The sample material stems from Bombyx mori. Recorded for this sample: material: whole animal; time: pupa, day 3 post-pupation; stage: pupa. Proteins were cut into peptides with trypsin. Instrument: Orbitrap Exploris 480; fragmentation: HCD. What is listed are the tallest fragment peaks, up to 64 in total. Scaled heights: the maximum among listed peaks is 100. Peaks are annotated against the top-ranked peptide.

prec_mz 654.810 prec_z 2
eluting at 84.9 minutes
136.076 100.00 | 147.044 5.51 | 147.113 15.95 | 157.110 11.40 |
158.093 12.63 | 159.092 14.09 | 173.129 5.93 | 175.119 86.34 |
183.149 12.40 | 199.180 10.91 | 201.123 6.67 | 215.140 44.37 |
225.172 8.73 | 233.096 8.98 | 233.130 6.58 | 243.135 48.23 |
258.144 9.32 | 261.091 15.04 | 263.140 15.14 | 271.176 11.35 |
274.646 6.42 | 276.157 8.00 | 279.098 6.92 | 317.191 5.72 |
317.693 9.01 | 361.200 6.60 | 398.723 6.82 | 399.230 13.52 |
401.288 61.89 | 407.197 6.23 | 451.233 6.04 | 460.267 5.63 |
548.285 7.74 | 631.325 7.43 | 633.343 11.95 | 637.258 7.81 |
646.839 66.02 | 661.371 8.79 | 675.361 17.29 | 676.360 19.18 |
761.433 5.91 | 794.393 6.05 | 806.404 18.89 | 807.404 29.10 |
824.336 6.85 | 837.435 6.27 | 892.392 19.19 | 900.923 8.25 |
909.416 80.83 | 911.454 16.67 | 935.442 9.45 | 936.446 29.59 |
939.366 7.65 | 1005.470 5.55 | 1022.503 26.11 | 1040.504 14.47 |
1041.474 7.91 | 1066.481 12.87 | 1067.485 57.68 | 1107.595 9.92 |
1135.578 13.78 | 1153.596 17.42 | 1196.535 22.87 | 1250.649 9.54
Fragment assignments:
175.119 → y1
243.135 → b2
215.140 → a2
806.404 → y6
675.361 → y5
159.092 → immonium W
1066.481 → y8
158.093 → y1-NH3
157.110 → y1-H2O
935.442 → y7
361.200 → y2
460.267 → y3
Hits:
- IEMEMSQVWR (confident)
PTMs: none; Theoretical neutral mass: 1307.6002 Da; Source protein: Uncharacterized protein (A0A8R1WKH8); Residues: 430-439; Protein's organism: Bombyx mori; Observed mass: 1307.605 Da
Probably mixed in: RLETMYDLLR (2+), giving y3 401.288, b5 631.325, b6 794.393, b7 909.416, b8 1022.503, b9 1135.578, y9 1153.596